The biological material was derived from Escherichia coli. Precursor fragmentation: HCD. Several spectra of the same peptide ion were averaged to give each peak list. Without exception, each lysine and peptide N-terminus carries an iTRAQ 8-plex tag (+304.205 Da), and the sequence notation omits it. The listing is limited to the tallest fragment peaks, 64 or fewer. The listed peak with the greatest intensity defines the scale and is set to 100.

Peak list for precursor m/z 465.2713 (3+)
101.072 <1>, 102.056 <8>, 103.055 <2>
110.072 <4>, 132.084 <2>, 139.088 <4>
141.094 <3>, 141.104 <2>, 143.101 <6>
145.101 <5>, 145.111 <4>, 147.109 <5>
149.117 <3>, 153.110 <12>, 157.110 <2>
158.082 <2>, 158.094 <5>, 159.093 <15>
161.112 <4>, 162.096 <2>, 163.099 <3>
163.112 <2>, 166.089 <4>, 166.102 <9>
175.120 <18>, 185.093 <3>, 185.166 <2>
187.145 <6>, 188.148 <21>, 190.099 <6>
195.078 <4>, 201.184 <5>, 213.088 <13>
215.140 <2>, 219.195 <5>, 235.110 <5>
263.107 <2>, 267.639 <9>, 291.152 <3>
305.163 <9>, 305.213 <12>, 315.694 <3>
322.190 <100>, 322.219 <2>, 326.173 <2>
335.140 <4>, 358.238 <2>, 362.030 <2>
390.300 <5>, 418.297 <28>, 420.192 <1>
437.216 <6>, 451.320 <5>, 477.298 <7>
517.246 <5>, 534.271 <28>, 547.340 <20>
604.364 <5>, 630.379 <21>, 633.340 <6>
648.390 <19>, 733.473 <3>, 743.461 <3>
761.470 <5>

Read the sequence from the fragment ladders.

For the precursor at m/z 465.2713 in charge state 3+, the neutral mass is 1392.792 Da.

Starting from water plus a proton (19.018), the y series reads from the C-terminus:
y1 175.120: +156.102 = R
y2 322.190: +147.070 = F
y3 437.216: +115.026 = D
y4 534.271: +97.055 = P
y5 633.340: +99.069 = V
From the final y ion to the full peptide (MH+): 760.46 = a gap, left open

b-ion ladder, read starting at the N-terminus, from a single proton (1.007):
b1 418.297: +417.290 = L/I with the terminal +304.21
b2 547.340: +129.043 = E
b3 648.390: +101.050 = T
b4 761.470: +113.080 = L/I

Sequence matched: IETLVPDFR (theoretical mass 1392.792 Da). Telling L from I takes more than these masses.

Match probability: 0.99
Marked peaks:
ion	m/z
imm. E	102.06
y(1)-H2O	157.11
y(1)-NH3	158.09
y(1)	175.12
internal PD-CO	185.09
internal TL-CO	187.15
internal PD	213.09
internal TL	215.14
internal DF-CO	235.11
internal DF	263.11
y(4)^2+	267.64
y(2)-NH3	305.16
whole tag	305.21
y(2)	322.19
y(8)^3+	326.17
a(1)	390.30
b(1)	418.30
y(3)-NH3	420.19
y(3)	437.22
y(4)-NH3	517.25
y(4)	534.27
b(2)	547.34
b(3)-H2O	630.38
y(5)	633.34
b(3)	648.39
a(4)	733.47
b(4)-H2O	743.46
b(4)	761.47